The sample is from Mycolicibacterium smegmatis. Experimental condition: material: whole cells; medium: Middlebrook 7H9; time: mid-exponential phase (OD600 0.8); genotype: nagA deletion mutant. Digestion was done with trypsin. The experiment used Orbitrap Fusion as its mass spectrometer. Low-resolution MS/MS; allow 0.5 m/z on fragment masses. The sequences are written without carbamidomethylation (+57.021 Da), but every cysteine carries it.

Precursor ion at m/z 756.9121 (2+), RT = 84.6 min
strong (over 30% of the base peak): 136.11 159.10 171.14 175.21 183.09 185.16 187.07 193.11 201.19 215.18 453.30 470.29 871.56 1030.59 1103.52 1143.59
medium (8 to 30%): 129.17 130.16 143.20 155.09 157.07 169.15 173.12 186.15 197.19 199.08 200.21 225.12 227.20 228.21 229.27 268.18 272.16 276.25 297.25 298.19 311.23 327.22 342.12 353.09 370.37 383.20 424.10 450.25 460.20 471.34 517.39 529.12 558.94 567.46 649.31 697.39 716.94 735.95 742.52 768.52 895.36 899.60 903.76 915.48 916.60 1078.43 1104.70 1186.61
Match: GLAGALDFANIPPTR
Estimated confidence: 99%
Next best: none close
Calculated mass: 1511.8096 Da
Precursor error: +0.0 ppm
Matched intensity: 30%
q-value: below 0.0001
Observed mass: 1511.810 Da
Residues the ladder does not order: G1-L2, A3-A5, N10-I11
Annotation: y4 = 470.29, y9 = 1030.59, b2 = 171.14, y1 = 175.21, y4-NH3 = 453.30, y10 = 1143.59, y1-H2O = 157.07, a2 = 143.20, y8 = 915.48, y7 = 768.52, y6 = 697.39, y2 = 276.25, y4+i = 471.34, b5 = 370.37, y8+i = 916.60